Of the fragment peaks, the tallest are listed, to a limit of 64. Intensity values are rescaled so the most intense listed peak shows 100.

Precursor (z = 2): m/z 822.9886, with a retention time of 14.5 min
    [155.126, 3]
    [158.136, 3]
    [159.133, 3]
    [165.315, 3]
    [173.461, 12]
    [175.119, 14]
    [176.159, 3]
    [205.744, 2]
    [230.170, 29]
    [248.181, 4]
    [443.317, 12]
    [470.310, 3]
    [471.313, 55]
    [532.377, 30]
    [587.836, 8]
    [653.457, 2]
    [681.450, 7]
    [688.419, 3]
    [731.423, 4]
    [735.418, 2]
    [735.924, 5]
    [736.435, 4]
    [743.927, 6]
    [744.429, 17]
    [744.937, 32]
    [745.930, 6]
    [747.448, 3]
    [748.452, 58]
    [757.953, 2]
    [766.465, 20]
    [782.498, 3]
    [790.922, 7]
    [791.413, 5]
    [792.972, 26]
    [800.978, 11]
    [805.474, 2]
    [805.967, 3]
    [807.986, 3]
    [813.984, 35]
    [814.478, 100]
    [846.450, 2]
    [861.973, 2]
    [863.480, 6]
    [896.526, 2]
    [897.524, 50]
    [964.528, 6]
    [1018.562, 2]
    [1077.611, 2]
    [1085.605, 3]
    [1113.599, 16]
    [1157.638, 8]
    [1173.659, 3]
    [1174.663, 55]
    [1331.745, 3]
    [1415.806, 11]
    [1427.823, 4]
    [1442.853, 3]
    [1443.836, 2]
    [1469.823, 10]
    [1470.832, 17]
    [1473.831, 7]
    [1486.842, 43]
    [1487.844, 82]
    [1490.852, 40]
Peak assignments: y1 (175.12), y2 (532.38), y4 (748.45), y5 (863.48), y6 (964.53), y7 (1077.61), y8 (1174.66), y8++ (587.84), y9++ (766.47), b2 (471.31), b4 (681.45), b5 (782.50), b6 (897.52), b8 (1113.60), y4-NH3 (731.42), y5-NH3 (846.45), y8-NH3 (1157.64), y9-NH3++ (757.95), a2 (443.32), a4 (653.46), a8 (1085.61), parent-H2O++ (813.98), parent-NH3++ (814.48), cleaved tag (230.17)
Proposed peptides:
1. [Acetyl]-AK[TMT6plex]PLTDSEK[TMT6plex]R (0.99)
Error: +0.9 ppm
Intensity explained: 57%
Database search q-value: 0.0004
Source protein: Glycogen phosphorylase, brain form (PYGB, P11216)
Stretches of unproven order: S7-E8

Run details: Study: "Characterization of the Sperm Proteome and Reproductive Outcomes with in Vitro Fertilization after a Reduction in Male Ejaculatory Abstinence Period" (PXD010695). Sample organism: Homo sapiens. The digesting enzyme was trypsin. Instrument and fragmentation method: Orbitrap Fusion, HCD.